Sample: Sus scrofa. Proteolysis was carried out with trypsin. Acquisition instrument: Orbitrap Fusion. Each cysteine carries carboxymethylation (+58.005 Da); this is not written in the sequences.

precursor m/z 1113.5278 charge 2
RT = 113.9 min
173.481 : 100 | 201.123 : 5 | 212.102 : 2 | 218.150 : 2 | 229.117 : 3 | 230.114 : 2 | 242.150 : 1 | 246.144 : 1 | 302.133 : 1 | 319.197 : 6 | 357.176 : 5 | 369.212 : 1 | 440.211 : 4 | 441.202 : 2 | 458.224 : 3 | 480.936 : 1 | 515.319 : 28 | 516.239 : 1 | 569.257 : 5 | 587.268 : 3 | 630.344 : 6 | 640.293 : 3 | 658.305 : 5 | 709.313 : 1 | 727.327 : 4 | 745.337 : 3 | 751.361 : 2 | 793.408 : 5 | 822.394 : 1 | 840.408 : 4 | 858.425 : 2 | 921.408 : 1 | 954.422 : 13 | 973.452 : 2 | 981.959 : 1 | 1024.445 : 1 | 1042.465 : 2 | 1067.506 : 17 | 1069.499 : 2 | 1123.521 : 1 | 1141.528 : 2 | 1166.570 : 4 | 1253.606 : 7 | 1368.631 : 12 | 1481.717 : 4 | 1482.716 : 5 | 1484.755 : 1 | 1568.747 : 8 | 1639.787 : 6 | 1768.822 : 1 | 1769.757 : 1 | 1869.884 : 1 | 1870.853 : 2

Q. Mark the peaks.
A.
| m/z | ion |
|---|---|
| 201.123 | a2 |
| 212.102 | QT-18 internal |
| 218.150 | y2 |
| 229.117 | b2 |
| 230.114 | QT internal |
| 242.150 | LQ internal |
| 302.133 | TEA internal |
| 319.197 | y3 |
| 357.176 | b3 |
| 369.212 | PVTA internal |
| 440.211 | b4-18 |
| 441.202 | b4-17 |
| 458.224 | b4 |
| 515.319 | y5 |
| 569.257 | b5-18 |
| 587.268 | b5 |
| 630.344 | y6 |
| 640.293 | b6-18 |
| 658.305 | b6 |
| 727.327 | b7-18 |
| 745.337 | b7 |
| 793.408 | y7 |
| 840.408 | b8-18 |
| 858.425 | b8 |
| 954.422 | y8 |
| 973.452 | b9 |
| 1042.465 | b10-18 |
| 1067.506 | y9 |
| 1141.528 | b11-18 |
| 1166.570 | y10 |
| 1253.606 | y11 |
| 1368.631 | y12 |
| 1481.717 | y13 |
| 1482.716 | y13+i |
| 1568.747 | y14 |
| 1639.787 | y15 |
| 1768.822 | y16 |
| 1869.884 | y17 |

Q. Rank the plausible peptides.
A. DLQTEASLDSVLCYDPVTAK (prob. 99%)

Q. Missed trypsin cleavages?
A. None present.

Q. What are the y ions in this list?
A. y2, y3, y5, y6, y7, y8, y9, y10, y11, y12, y13, y14, y15, y16 and y17.